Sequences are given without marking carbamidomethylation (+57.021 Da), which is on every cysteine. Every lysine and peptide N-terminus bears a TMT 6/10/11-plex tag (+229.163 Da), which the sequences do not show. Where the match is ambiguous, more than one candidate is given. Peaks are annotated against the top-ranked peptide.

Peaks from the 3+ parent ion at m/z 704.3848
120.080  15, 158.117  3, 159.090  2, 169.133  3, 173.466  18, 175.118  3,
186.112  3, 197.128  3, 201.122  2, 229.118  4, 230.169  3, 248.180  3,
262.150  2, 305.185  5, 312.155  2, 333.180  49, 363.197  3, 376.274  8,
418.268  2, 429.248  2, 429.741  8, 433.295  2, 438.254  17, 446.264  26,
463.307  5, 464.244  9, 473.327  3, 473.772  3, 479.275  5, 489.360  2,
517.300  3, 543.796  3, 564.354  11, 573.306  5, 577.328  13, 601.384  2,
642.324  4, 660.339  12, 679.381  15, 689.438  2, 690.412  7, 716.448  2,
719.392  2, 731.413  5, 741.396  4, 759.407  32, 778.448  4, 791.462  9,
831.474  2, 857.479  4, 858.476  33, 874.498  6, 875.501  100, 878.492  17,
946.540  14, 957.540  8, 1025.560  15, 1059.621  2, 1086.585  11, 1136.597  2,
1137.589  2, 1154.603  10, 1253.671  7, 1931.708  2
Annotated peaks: 175.118 [y1], 262.150 [y2], 363.197 [y3], 464.244 [y4], 577.328 [y5], 690.412 [y6], 791.462 [y7], 878.492 [y8], 1025.560 [y9], 1154.603 [y10], 1253.671 [y11], 573.306 [b3], 660.339 [b4], 759.407 [b5], 858.476 [b6], 957.540 [b7], 1086.585 [b8], 1136.597 [y10-H2O], 642.324 [b4-H2O], 741.396 [b5-H2O], 731.413 [a5], 120.080 [immonium F], 230.169 [intact tag]
Top candidate: DLDSVVVEFSTLLTTSR
Confidence in the match: 99%
PTMs: only the fixed ones
Theoretical neutral mass: 2110.1361 Da
Error: -1.6 ppm
Bond coverage: 14 of 16
Protein's organism: Chaetomium thermophilum
Measured neutral mass: 2110.133 Da
Residues the ladder does not order: D1-D3

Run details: Source species: Thermochaetoides thermophila. Sample details: strain: CGMCC 3.17990; material: mycelium; medium: CCM medium; time: 3 days growth; temperature: 30, 50 and 55 °C mixed in one TMT set; fraction: 13. Enzymatic digestion was performed using trypsin. The fragmentation method was HCD, and the measurements were made on Q Exactive Plus.